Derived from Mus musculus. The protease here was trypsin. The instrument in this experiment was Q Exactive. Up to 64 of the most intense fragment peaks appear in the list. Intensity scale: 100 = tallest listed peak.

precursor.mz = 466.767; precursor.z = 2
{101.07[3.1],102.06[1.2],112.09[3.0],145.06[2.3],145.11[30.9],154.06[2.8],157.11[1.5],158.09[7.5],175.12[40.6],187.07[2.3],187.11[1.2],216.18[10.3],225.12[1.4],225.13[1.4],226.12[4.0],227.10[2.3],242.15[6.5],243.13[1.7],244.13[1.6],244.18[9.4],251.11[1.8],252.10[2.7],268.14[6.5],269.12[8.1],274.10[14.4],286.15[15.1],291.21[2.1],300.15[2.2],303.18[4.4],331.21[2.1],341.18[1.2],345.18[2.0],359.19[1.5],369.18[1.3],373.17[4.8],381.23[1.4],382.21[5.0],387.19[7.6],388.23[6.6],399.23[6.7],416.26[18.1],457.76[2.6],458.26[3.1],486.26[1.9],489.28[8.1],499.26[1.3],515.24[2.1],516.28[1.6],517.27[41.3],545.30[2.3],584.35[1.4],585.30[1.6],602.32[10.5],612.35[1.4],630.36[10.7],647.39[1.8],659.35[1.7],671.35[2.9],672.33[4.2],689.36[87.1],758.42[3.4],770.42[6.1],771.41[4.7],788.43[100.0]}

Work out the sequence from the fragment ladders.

The precursor is at m/z 466.767, its charge is 2+, and its neutral mass is 931.519 Da.

The y ions, taken from the C-terminus, build up from water plus a proton (19.018):
y1 175.12: +156.10 = R
y2 303.18: +128.06 = Q
y3 416.26: +113.08 = L/I
y4 545.30: +129.04 = E
y5 602.32: +57.02 = G
y6 689.36: +87.04 = S
From the last y ion to the whole peptide (MH+): 243.17 = V with the terminal +144.10

b ions in order from the N-terminus, measured from a proton (1.007):
b1 244.18: +243.17 = V with the terminal +144.10
b2 331.21: +87.03 = S
b3 388.23: +57.02 = G
b4 517.27: +129.04 = E
b5 630.36: +113.09 = L/I
b6 758.42: +128.06 = Q
Taking water and the last b ion from MH+ leaves 156.10 = R

Matched peptide: (itraq4)-VSGELQR. Calculated mass: 931.521 Da. These steps cannot tell L from I.

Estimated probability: 99%
Annotated peaks: 101.07 imm(Q), 102.06 imm(E), 112.09 imm(R-NH3), 145.06 int. SG, 145.11 whole tag, 157.11 y1-H2O, 158.09 y1-NH3, 175.12 y1, 187.07 int. GE, 216.18 a1, 225.12 int. EL-H2O, 242.15 int. LQ, 243.13 int. EL, 244.18 b1, 274.10 int. SGE, 286.15 y2-NH3, 300.15 int. GEL, 303.18 y2, 331.21 b2, 387.19 int. SGEL, 388.23 b3, 399.23 y3-NH3, 416.26 y3, 457.76 p-H2O 2+, 489.28 a4, 499.26 b4-H2O, 517.27 b4, 545.30 y4, 585.30 y5-NH3, 602.32 y5, 612.35 b5-H2O, 630.36 b5, 671.35 y6-H2O, 672.33 y6-NH3, 689.36 y6, 758.42 b6